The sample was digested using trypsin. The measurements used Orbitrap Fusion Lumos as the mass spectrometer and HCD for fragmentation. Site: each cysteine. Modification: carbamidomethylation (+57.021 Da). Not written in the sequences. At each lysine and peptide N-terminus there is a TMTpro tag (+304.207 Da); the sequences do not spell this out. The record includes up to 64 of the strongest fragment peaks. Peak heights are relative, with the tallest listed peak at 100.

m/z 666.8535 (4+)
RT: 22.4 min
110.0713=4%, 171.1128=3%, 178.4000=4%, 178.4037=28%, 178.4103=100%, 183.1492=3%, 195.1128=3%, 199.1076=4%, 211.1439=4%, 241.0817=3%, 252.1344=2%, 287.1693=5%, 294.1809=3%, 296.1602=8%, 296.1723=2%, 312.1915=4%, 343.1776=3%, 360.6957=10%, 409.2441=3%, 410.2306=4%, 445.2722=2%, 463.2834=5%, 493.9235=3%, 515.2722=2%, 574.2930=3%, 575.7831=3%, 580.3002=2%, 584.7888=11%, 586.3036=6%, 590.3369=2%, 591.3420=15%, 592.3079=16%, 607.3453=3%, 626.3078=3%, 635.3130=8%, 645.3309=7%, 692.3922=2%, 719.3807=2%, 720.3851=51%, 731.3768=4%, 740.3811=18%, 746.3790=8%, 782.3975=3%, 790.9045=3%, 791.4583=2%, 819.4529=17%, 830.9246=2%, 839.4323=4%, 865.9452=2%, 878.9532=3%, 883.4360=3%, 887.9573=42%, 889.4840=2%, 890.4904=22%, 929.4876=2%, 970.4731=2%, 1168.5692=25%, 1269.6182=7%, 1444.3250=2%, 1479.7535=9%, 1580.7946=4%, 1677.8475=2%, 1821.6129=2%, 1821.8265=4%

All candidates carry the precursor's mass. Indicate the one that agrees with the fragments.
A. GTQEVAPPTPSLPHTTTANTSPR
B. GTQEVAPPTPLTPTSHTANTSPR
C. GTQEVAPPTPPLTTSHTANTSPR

GTQEVAPPTPLTPTSHTANTSPR, candidate B. Series b and y, matched ions: 17 for A, 23 for B and 19 for C.

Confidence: high, 99%
Annotated peaks:
Imm-H 110.0713
VA internal 171.1128
PL-CO internal 183.1492
PP internal 195.1128
PT internal 199.1076
PL internal 211.1439
TPL-H2O internal 294.1809
PPT internal 296.1602
TPL internal 312.1915
PTPL internal 409.2441
b2-H2O 445.2722
b2 463.2834
y14 3+ 493.9235
y5 574.2930
y11-H2O 2+ 575.7831
y11 2+ 584.7888
b3 591.3420
y17 3+ 592.3079
PPTPLT internal 607.3453
y12-H2O 2+ 626.3078
y12 2+ 635.3130
y6 645.3309
a4 692.3922
b4 720.3851
y14-H2O 2+ 731.3768
y14 2+ 740.3811
y7 746.3790
y15-NH3 2+ 782.3975
y15 2+ 790.9045
a5 791.4583
b5 819.4529
y16-NH3 2+ 830.9246
y16 2+ 839.4323
y17-H2O 2+ 878.9532
y8 883.4360
y17 2+ 887.9573
b6 890.4904
y9 970.4731
y11 1168.5692
y12 1269.6182
y14 1479.7535
y15 1580.7946
y16 1677.8475